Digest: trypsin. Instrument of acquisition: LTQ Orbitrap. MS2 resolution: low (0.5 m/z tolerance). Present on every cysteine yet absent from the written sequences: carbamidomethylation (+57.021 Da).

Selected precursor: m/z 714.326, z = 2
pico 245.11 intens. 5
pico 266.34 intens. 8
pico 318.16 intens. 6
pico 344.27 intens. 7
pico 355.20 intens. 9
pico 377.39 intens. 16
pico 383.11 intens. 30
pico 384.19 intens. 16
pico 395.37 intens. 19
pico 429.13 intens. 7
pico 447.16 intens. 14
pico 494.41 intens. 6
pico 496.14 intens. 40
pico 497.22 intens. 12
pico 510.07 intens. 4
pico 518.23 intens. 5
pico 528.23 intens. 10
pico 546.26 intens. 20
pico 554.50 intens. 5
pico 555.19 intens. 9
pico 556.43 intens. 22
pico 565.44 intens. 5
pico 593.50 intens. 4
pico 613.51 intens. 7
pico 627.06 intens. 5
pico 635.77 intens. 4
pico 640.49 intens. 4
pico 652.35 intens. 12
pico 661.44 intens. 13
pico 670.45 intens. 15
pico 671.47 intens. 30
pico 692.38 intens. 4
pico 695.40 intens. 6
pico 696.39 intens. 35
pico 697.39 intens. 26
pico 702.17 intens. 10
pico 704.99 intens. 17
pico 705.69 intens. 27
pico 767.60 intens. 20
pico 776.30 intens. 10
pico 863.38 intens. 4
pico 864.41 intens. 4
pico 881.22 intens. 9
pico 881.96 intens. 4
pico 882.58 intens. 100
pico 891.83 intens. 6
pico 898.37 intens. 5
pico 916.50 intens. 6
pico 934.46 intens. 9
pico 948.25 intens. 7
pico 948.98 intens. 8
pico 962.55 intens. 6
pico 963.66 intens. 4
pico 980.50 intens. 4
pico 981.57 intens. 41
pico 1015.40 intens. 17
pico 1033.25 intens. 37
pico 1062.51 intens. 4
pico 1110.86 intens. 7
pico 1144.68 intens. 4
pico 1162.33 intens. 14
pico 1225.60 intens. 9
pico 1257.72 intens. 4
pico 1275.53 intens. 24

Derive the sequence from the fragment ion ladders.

Neutral mass 1426.637 Da (precursor m/z 714.326, 2+).

y-ion series, C-terminus onward, starting at 19.018 (water plus a proton):
y2 266.34: +247.32 = a gap that fits C(+57.02) + S (order open)
y3 395.37: +129.03 = E
y4 494.41: +99.04 = V
y5 565.44: +71.03 = A
y6 652.35: +86.91 = S
y7 767.60: +115.25 = D
y8 882.58: +114.98 = D
y9 981.57: +98.99 = V
y11 1225.60: +244.03 = a gap that fits D + E, or F + P, or L/I + M, or M(+15.99) + P (order open)
Interval from the last y ion to the full peptide (MH+): 202.04 = a gap that fits A + M, or D + S, or T + T (order open)

We read the b series from the N-terminus, starting from a proton (1.007):
b ion 318.16: +317.15 = a gap that fits M + W (order open)
b ion 447.16: +129.00 = E
b ion 546.26: +99.10 = V
b ion 661.44: +115.18 = D
b ion 776.30: +114.86 = D
b ion 863.38: +87.08 = S
b ion 934.46: +71.08 = A
b ion 1033.25: +98.79 = V
b ion 1162.33: +129.08 = E
b ion 1275.53: +113.20 = L/I
From: last b ion; to: whole peptide (MH+ - H2O); difference: 134.10 = an unread stretch

From b 318.16, y 1225.60 and the neutral mass: 115.11 = D

These steps get as far as [gap 202.04]DEVDDSAVEL[gap 134.10], leaving the gaps open. I and L are not distinguished.

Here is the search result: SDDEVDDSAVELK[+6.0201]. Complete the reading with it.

- SD: calculated 202.059, observed 202.04
- K[+6.0201]: calculated 134.115, observed 134.10
Its calculated mass is 1426.641 Da, and the precursor gives 1426.637.

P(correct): 0.99
Identified fragments:
* 266.34 = y2
* 318.16 = b3
* 377.39 = y3-H2O
* 395.37 = y3
* 429.13 = b4-H2O
* 447.16 = b4
* 494.41 = y4
* 518.23 = a5
* 528.23 = b5-H2O
* 546.26 = b5
* 565.44 = y5
* 613.51 = y11^2+
* 652.35 = y6
* 661.44 = b6
* 705.69 = p-H2O^2+
* 767.60 = y7
* 776.30 = b7
* 863.38 = b8
* 864.41 = y8-H2O
* 882.58 = y8
* 916.50 = b9-H2O
* 934.46 = b9
* 981.57 = y9
* 1015.40 = b10-H2O
* 1033.25 = b10
* 1162.33 = b11
* 1225.60 = y11
* 1257.72 = b12-H2O
* 1275.53 = b12